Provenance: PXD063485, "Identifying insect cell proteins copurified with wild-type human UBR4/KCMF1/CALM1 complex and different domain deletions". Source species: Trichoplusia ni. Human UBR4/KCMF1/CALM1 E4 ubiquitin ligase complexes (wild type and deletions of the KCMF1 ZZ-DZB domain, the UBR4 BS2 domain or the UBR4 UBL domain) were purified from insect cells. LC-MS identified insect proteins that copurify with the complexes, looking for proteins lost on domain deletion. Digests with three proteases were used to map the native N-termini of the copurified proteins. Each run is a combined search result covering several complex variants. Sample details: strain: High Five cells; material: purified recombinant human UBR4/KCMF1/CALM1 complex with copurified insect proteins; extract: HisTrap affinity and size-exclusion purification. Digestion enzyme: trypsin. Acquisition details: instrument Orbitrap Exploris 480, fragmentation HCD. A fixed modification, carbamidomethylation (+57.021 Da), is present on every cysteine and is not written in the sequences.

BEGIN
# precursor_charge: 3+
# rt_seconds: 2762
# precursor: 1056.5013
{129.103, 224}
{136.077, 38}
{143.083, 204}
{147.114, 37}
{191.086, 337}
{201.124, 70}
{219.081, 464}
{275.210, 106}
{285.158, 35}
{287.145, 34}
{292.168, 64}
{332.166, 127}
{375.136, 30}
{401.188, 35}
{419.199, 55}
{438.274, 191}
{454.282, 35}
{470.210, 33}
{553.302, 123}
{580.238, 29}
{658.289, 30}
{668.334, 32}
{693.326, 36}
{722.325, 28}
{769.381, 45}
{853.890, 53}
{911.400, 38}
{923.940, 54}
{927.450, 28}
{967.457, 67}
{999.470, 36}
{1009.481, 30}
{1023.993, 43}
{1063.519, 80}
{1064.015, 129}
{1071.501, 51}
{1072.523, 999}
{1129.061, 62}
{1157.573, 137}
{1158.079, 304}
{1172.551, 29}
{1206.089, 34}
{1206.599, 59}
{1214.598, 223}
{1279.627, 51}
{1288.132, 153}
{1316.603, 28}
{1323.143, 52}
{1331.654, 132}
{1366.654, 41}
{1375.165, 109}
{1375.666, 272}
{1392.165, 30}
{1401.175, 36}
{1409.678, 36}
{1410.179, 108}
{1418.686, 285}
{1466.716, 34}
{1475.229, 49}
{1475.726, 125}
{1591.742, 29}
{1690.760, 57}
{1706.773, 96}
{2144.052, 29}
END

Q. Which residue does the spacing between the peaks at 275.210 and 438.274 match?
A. That is a gap of 163.064, so it matches tyrosine (Y) (residue mass 163.063).

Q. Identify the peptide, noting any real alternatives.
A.
1) SMISSSFNGLPLSRPNYGSTGSSATDDYKK (confidence 99%)

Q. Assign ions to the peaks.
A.
129.103: y1-H2O
136.077: Y immonium
147.114: y1
191.086: a2
201.124: internal IS
219.081: b2
275.210: y2
285.158: internal NGL
292.168: internal YK
332.166: b3
401.188: b4-H2O
419.199: b4
438.274: y3
454.282: internal PLSR
553.302: y4
668.334: y5
722.325: b7-H2O
769.381: y6
911.400: b9
923.940: y17(2+)
927.450: y8
967.457: y18(2+)
1023.993: y19(2+)
1063.519: y20-H2O(2+)
1064.015: y20-NH3(2+)
1071.501: y10
1072.523: y20(2+)
1129.061: y21(2+)
1157.573: y22(2+)
1158.079: y22(2+) 13C
1172.551: y11
1206.089: y23-NH3(2+)
1206.599: y23-NH3(2+) 13C
1214.598: y23(2+)
1279.627: y24-NH3(2+)
1288.132: y24(2+)
1316.603: y13
1323.143: y25-NH3(2+)
1331.654: y25(2+)
1366.654: y26-NH3(2+)
1375.165: y26(2+)
1375.666: y26(2+) 13C
1409.678: y27-H2O(2+)
1410.179: y27-NH3(2+)
1418.686: y27(2+)
1466.716: y28-NH3(2+)
1475.229: y28(2+)
1475.726: y28(2+) 13C
1690.760: y16
2144.052: y20